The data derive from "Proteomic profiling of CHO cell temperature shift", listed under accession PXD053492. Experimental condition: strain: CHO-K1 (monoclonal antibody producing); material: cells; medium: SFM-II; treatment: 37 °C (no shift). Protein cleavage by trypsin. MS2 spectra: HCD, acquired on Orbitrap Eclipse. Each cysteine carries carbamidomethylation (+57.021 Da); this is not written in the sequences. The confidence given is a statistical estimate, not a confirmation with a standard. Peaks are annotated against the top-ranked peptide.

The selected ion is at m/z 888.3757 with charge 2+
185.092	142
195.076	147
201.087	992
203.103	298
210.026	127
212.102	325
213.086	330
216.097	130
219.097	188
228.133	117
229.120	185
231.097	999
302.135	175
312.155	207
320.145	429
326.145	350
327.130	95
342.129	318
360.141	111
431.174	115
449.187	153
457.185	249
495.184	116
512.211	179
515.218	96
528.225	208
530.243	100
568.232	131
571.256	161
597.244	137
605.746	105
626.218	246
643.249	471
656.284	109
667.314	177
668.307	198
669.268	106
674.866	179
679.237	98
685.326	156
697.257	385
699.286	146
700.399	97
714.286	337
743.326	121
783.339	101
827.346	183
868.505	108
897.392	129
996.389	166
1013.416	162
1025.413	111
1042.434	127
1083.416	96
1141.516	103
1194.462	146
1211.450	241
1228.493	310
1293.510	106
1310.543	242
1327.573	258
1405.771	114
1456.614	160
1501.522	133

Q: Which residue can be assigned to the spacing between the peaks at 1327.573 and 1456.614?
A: The gap amounts to 129.041; the matching residue is glutamate (E) at residue mass 129.043.

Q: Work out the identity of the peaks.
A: 219.097 -> y2, 320.145 -> y3, 449.187 -> y4, 512.211 -> b5, 643.249 -> b6, 714.286 -> b7, 1013.416 -> b10, 1228.493 -> b12, 1327.573 -> b13, 1456.614 -> b14, 201.087 -> y2-H2O, 302.135 -> y3-H2O, 431.174 -> y4-H2O, 530.243 -> y5-H2O, 495.184 -> b5-NH3, 626.218 -> b6-NH3, 697.257 -> b7-NH3, 996.389 -> b10-NH3, 1083.416 -> b11-NH3, 1310.543 -> b13-NH3, 203.103 -> int ET-CO, 212.102 -> int PN, 213.086 -> int ET-H2O, 216.097 -> int QS, 228.133 -> int QV, 229.120 -> int VE, 231.097 -> int ET, 326.145 -> int PNN, 342.129 -> int ETE-H2O, 360.141 -> int ETE, 457.185 -> int PNNM, 528.225 -> int PNNMA

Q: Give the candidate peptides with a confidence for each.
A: GEPNNMAGNQSQVETEA
How sure: 99%